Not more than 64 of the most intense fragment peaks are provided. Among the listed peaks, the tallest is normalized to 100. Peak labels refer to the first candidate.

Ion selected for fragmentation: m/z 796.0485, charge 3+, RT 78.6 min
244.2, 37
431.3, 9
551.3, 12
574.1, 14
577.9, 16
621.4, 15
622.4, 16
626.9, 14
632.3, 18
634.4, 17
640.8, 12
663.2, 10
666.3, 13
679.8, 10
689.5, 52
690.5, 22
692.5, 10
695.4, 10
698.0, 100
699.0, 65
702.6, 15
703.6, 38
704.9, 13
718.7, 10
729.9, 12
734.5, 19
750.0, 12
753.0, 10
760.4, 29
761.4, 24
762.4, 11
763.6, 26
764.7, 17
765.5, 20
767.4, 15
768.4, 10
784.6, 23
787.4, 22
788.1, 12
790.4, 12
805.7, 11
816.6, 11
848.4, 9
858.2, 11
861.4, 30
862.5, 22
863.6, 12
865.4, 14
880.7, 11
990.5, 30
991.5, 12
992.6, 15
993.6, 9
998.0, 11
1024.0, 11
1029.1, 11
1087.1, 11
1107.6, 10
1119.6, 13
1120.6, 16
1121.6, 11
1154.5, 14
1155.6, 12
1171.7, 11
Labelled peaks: 244.2 = y2+; 632.3 = y6+; 689.5 = y7+; 760.4 = y8+; 861.4 = y9+; 431.3 = y9++; 990.5 = y10+; 1119.6 = y11+; 621.4 = b5+; 734.5 = b6+; 865.4 = b7+; 1154.5 = b10+; 577.9 = b10++; 634.4 = b11++; 763.6 = b13++; 848.4 = b7-NH3+; 790.4 = prec-H2O+++; 690.5 = y7+ isotope; 991.5 = y10+ isotope; 1155.6 = b10+ isotope
ID: FSKEELMSSDLEETAGSTSIPK
Probability correct: 0.99
Other possibilities: nothing close
Modifications: none
Chemical formula: C101H164N24O40S
Calculated mass: 2385.1257 Da
Error: -0.9 ppm
Bond coverage: 11 of 21
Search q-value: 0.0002
Source protein: Nucleolar protein 56 (NOP56, O00567)
Residues: 512-533
Measured neutral mass: 2385.124 Da
Order taken from the database: F1-E5, S8-D10, S17-I20, P21-K22

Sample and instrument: Organism(s): Homo sapiens. Recorded for this sample: strain: HEK293 Flp-In T-REx; material: centrosome-nucleus complexes; extract: streptavidin pull-down (BioID). Proteolysis: trypsin. MS/MS on Orbitrap Fusion, fragmentation by CID. Fragment masses are of low resolution, good to about 0.5 m/z.